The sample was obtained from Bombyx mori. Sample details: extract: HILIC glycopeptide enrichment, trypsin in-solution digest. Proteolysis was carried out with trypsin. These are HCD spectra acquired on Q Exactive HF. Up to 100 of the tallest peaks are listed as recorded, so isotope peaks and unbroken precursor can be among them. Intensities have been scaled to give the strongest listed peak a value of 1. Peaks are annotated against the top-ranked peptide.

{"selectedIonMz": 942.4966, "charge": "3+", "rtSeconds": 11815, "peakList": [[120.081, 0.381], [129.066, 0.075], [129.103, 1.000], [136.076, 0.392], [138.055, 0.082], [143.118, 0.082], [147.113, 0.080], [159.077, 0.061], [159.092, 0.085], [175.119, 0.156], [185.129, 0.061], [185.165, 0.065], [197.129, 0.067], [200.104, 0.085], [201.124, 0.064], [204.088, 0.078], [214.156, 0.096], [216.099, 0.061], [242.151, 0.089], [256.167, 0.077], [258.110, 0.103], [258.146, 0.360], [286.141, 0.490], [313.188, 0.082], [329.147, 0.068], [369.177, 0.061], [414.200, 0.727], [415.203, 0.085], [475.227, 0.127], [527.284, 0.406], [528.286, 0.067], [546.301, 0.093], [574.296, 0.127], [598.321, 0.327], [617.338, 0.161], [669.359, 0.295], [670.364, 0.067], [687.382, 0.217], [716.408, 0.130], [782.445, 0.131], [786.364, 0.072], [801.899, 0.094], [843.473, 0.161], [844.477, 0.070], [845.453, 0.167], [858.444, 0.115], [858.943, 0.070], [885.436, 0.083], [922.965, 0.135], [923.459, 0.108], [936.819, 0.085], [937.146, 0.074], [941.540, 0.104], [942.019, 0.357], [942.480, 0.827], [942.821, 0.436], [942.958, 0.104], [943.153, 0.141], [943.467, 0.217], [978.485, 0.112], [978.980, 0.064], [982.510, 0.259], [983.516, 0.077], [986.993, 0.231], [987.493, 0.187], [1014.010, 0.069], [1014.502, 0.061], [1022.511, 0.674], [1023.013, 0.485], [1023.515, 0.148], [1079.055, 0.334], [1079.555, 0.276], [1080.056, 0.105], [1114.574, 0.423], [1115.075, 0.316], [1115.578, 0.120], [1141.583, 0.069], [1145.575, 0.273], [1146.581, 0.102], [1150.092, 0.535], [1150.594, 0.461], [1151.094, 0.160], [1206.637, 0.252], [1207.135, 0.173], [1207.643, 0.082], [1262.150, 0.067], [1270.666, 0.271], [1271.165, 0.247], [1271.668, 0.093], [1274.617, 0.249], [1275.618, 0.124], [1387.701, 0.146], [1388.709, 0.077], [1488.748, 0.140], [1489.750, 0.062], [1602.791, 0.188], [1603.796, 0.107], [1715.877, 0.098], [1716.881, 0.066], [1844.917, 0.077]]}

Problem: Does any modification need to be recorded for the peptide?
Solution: Yes, specifically carbamidomethylation on the N-terminus.

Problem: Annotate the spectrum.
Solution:
* 175.119 = y1 +R
* 546.301 = y5
* 617.338 = y6 +A
* 716.408 = y7 +V
* 845.453 = y8 +E
* 982.510 = y9 +H
* 1145.575 = y10 +Y
* 1274.617 = y11 +E
* 1387.701 = y12 +L
* 1488.748 = y13 +T
* 1602.791 = y14 +N
* 801.899 = y14²⁺
* 1715.877 = y15 +L
* 858.444 = y15²⁺
* 1844.917 = y16 +E
* 922.965 = y16²⁺
* 986.993 = y17²⁺ +Q
* 1022.511 = y18²⁺ +A
* 1079.055 = y19²⁺ +I
* 1114.574 = y20²⁺ +A
* 1150.092 = y21²⁺ +A
* 1206.637 = y22²⁺ +I
* 1270.666 = y23²⁺ +Q
* 286.141 = b2 +(+57.02)-VE
* 414.200 = b3 +Q
* 527.284 = b4 +I
* 598.321 = b5 +A
* 669.359 = b6 +A
* 782.445 = b7 +I
* 978.485 = y17-NH3²⁺
* 1141.583 = y21-NH3²⁺
* 1262.150 = y23-NH3²⁺
* 129.103 = a1
* 258.146 = a2
* 159.077 = int AS
* 185.129 = int IA
* 200.104 = int AQ
* 214.156 = int QI-CO
* 216.099 = int NT
* 242.151 = int QI
* 256.167 = int IAA
* 258.110 = int EQ
* 313.188 = int QIA
* 329.147 = int AQE
* 136.076 = imm. Y
* 415.203 = b3 iso1
* 528.286 = b4 iso1
* 670.364 = b6 iso1
* 858.943 = y15²⁺ iso1
* 923.459 = y16²⁺ iso1
* 978.980 = y17-NH3²⁺ iso1
* 983.516 = y9 iso1
* 987.493 = y17²⁺ iso1
* 1023.013 = y18²⁺ iso1
* 1023.515 = y18²⁺ iso2
* 1079.555 = y19²⁺ iso1
* 1080.056 = y19²⁺ iso2
* 1115.075 = y20²⁺ iso1
* 1115.578 = y20²⁺ iso2
* 1146.581 = y10 iso1
* 1150.594 = y21²⁺ iso1
* 1151.094 = y21²⁺ iso2
* 1207.135 = y22²⁺ iso1
* 1207.643 = y22²⁺ iso2
* 1271.165 = y23²⁺ iso1
* 1271.668 = y23²⁺ iso2
* 1275.618 = y11 iso1
* 1388.709 = y12 iso1
* 1489.750 = y13 iso1
* 1603.796 = y14 iso1
* 1716.881 = y15 iso1

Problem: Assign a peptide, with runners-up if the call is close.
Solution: (+57.02)-VEQIAAIAQELNTLEYHEVASVNAR
Confidence in the match: 85%

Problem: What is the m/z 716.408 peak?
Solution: The ion observed at m/z 716.408 is y7. It represents the last 7 residues (VASVNAR), charge 1+.

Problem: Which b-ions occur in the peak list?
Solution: b2, b3, b4, b5, b6 and b7.